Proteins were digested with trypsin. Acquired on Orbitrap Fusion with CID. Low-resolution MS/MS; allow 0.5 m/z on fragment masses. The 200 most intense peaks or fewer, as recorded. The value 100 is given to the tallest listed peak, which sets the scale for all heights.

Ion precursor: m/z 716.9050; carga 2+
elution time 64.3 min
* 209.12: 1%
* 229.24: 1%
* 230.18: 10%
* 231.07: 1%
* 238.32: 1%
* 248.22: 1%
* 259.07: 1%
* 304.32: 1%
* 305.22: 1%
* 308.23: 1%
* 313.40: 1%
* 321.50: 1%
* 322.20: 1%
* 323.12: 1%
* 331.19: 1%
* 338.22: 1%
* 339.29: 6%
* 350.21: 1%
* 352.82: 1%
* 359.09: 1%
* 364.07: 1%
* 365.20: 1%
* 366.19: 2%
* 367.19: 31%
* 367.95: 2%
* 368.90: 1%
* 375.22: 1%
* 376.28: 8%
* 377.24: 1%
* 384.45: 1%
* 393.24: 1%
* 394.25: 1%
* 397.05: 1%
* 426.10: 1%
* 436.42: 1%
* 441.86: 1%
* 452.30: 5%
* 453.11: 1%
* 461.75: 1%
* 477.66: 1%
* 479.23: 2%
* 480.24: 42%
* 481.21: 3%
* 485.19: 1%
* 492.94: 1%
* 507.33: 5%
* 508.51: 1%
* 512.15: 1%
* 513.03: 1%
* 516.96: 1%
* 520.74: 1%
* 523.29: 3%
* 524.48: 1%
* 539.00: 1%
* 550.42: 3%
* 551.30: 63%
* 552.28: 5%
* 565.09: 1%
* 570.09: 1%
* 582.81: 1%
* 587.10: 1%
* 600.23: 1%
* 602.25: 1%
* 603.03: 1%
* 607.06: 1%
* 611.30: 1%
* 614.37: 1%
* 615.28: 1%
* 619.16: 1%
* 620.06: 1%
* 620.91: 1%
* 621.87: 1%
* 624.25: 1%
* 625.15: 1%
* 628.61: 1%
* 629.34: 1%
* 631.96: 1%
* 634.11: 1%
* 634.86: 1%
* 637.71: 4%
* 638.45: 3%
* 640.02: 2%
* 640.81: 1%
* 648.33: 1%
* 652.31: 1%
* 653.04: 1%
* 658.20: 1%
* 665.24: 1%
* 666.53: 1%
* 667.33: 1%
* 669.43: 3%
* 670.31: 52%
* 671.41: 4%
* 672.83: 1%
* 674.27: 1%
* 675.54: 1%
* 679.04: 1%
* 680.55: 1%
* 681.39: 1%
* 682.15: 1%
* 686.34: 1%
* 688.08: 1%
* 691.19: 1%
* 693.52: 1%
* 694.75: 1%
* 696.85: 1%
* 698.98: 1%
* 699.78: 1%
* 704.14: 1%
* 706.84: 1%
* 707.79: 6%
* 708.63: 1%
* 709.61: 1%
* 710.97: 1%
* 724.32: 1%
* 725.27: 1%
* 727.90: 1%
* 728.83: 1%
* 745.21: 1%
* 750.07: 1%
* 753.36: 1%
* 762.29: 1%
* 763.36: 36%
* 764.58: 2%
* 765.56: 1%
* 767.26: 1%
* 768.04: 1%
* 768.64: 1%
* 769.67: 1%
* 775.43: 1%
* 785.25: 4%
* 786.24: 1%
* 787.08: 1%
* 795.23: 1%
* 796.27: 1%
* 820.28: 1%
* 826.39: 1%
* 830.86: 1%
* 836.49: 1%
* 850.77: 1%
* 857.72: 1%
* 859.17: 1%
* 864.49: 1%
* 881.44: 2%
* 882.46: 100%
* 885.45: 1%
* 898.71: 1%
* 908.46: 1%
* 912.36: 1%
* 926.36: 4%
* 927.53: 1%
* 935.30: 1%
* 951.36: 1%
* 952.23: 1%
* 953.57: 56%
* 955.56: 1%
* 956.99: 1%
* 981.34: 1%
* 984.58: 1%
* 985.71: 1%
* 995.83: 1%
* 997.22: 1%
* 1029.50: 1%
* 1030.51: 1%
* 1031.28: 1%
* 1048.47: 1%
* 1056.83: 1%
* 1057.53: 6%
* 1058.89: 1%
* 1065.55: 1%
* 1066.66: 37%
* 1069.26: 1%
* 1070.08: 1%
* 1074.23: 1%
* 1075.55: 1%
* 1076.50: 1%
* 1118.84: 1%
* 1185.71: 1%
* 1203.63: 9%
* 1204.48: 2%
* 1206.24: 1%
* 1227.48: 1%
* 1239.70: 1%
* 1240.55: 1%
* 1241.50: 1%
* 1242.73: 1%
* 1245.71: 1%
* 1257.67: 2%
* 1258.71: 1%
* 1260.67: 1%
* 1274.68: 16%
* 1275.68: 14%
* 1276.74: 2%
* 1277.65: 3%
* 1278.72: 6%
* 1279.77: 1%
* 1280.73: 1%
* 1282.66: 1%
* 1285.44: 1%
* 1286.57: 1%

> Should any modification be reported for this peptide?
Yes, namely a TMT 6/10/11-plex tag on the N-terminus and a TMT 6/10/11-plex tag on K8.

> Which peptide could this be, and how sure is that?
[TMT6plex]-HLAPDYMK[TMT6plex]
Match confidence: 99%

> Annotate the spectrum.
y1 376.28
y2 507.33
y3 670.31
y4 785.25
y5 882.46
y6 953.57
y7 1066.66
b1 367.19
b2 480.24
b3 551.30
b5 763.36
b6 926.36
b7 1057.53
a1 339.29
a2 452.30
a3 523.29
precursor-H2O^2+ 707.79
y1 M+1 377.24
b2 M+1 481.21
y2 M+1 508.51
b3 M+1 552.28
y3 M+1 671.41
y4 M+1 786.24
b6 M+1 927.53

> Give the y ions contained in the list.
y1, y2, y3, y4, y5, y6 and y7.

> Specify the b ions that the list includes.
b1, b2, b3, b5, b6 and b7.

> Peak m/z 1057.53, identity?
What appears at m/z 1057.53 is b7, namely the first 7 residues (HLAPDYM), charge 1+.

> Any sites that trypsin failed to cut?
None.